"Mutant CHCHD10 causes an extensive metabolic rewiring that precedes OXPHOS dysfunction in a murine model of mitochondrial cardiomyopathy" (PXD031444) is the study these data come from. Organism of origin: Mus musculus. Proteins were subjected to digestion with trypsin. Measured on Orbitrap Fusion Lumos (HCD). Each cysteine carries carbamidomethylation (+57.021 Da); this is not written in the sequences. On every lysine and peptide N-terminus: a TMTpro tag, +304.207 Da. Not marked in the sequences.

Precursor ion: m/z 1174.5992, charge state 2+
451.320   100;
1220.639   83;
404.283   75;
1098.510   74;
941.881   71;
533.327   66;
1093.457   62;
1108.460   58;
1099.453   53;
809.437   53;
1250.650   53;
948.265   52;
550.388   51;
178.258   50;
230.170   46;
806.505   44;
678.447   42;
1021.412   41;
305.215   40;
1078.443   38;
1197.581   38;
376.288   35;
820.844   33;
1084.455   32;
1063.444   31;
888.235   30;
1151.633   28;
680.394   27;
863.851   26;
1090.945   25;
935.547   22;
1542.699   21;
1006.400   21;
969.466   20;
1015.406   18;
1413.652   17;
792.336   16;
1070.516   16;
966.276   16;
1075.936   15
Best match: VEFECEVSEEGAQVK (secure)
Elemental formula: C89[13C]14H164N20[15N]4O35S
Calculated mass: 2347.1863 Da
Precursor mass error: -1.0 ppm
Source protein: Myosin-binding protein C, cardiac-type (Mybpc3, O70468)
Protein positions: 467-481
Species: Mus musculus
Observed mass: 2347.184 Da
Residues whose order the peaks leave open: S8-E9, G11-A12
Assigned peaks:
305.22 → cleaved tag
376.29 → a1
404.28 → b1
451.32 → y1
533.33 → b2
550.39 → y2
678.45 → y3
680.39 → b3
806.51 → y5
809.44 → b4
935.55 → y6
969.47 → b5
1070.52 → a6
1098.51 → b6
1151.63 → y8
1197.58 → b7
1413.65 → b9
1542.70 → b10